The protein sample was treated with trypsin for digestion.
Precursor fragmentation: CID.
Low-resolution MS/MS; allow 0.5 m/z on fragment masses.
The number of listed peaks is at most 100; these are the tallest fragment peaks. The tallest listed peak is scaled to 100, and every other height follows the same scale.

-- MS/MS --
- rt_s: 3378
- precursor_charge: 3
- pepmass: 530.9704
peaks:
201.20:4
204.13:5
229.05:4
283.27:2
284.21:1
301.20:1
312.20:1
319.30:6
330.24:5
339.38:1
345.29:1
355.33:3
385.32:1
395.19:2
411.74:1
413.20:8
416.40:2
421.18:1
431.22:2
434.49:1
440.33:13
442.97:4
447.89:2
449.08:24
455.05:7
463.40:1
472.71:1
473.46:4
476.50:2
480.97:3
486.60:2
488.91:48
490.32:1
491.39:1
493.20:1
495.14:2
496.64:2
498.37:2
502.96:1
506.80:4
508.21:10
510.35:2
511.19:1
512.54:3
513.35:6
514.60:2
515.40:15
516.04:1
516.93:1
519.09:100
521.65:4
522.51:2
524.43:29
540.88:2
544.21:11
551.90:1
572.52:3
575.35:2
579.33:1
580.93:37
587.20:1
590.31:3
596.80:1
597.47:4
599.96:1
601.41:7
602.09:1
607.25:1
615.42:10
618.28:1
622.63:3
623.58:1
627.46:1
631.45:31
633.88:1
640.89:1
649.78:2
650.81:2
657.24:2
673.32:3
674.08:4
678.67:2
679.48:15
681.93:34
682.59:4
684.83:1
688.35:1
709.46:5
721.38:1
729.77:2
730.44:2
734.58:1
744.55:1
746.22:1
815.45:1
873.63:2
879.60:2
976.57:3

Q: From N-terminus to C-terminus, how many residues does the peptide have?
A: A total of 15 residues.

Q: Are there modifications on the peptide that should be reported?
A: The answer is no.

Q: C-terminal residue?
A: Arginine (R).

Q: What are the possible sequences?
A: DLTTLAPGLHVQAVR, 0.99

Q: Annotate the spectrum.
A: 201.20 is a2 | 229.05 is b2 | 330.24 is b3 | 355.33 is y6²⁺ | 413.20 is b4-H2O | 440.33 is y8²⁺ | 449.08 is y13-H2O³⁺ | 473.46 is y4 | 488.91 is y9²⁺ | 510.35 is b10²⁺ | 515.40 is y10-H2O²⁺ | 524.43 is y10²⁺ | 544.21 is b5 | 580.93 is y11²⁺ | 597.47 is b6-H2O | 615.42 is b6 | 631.45 is y12²⁺ | 681.93 is y13²⁺ | 709.46 is y6 | 976.57 is y9

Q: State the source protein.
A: Band 7 domain-containing protein (A0A8W8J6N8), residues 156 to 170.